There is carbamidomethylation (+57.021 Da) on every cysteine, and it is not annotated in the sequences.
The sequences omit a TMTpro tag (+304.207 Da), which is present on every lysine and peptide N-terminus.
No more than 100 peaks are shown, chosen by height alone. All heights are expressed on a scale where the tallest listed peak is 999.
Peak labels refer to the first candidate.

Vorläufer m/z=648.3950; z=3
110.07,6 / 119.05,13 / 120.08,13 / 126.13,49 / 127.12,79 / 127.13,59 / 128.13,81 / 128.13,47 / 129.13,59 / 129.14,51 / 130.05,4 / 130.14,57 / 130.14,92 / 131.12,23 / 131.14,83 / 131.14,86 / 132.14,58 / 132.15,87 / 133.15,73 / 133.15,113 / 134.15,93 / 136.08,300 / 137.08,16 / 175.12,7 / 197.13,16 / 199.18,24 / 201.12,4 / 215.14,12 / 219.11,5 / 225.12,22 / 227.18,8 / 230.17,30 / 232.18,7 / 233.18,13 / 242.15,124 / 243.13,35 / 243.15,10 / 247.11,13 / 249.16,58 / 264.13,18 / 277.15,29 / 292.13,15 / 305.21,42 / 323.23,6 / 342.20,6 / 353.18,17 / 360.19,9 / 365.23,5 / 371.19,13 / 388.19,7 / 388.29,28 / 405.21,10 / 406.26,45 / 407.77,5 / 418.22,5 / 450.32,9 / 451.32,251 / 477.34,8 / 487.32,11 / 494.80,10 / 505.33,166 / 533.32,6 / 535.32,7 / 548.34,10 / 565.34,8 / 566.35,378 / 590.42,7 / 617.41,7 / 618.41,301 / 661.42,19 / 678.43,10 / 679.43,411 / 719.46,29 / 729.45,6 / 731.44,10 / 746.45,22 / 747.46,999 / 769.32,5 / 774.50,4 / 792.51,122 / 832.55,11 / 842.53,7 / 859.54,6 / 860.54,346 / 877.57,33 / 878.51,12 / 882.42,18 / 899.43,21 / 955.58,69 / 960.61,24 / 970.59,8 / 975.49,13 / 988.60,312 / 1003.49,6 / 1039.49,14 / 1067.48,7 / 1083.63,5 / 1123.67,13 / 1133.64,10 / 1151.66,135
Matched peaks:
451.32 → y1+
566.35 → y2+
679.43 → y3+
792.51 → y4+
955.58 → y5+
1083.63 → y6+
406.26 → b1+
505.33 → b2+
618.41 → b3+
747.46 → b4+
860.54 → b5+
988.60 → b6+
1151.66 → b7+
548.34 → y2-H2O+
661.42 → y3-H2O+
774.50 → y4-H2O+
533.32 → y6-H2O++
487.32 → b2-H2O+
729.45 → b4-H2O+
842.53 → b5-H2O+
970.59 → b6-H2O+
1133.64 → b7-H2O+
477.34 → a2+
590.42 → a3+
719.46 → a4+
832.55 → a5+
960.61 → a6+
1123.67 → a7+
199.18 → internal IL-CO
215.14 → internal LE-CO
225.12 → internal LE-H2O
227.18 → internal IL
242.15 → internal LQ
243.13 → internal LE
249.16 → internal YI-CO
264.13 → internal QY-CO
277.15 → internal YI
292.13 → internal QY
342.20 → internal VLE
353.18 → internal ELQ-H2O
371.19 → internal ELQ
405.21 → internal LQY
136.08 → imm. Y
305.21 → whole tag
126.13 → reporter ion
127.12 → reporter ion
127.13 → reporter ion
128.13 → reporter ion
128.13 → reporter ion
129.13 → reporter ion
129.14 → reporter ion
130.14 → reporter ion
130.14 → reporter ion
131.14 → reporter ion
131.14 → reporter ion
132.14 → reporter ion
132.15 → reporter ion
133.15 → reporter ion
133.15 → reporter ion
134.15 → reporter ion
137.08 → imm. Y isotope
243.15 → internal LQ isotope
Proposed peptide: TVLELQYILDK
Assignment confidence: confident, 99%
Not ruled out: -
Modified residues: only the fixed ones
Theoretical neutral mass: 1942.1636 Da
Share of listed intensity explained: 93%
Backbone bonds with an ion: 10 of 10
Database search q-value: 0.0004
Protein's organism: Python bivittatus
Residues the ladder does not order: none

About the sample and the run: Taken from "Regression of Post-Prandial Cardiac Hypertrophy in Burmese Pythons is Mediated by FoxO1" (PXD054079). Biological source: Python bivittatus. The protein sample was treated with trypsin for digestion. Mass spectrometer: Q Exactive HF-X. These are deconvoluted peaks, so an ion of higher charge, the precursor included, can appear at its 1+ m/z.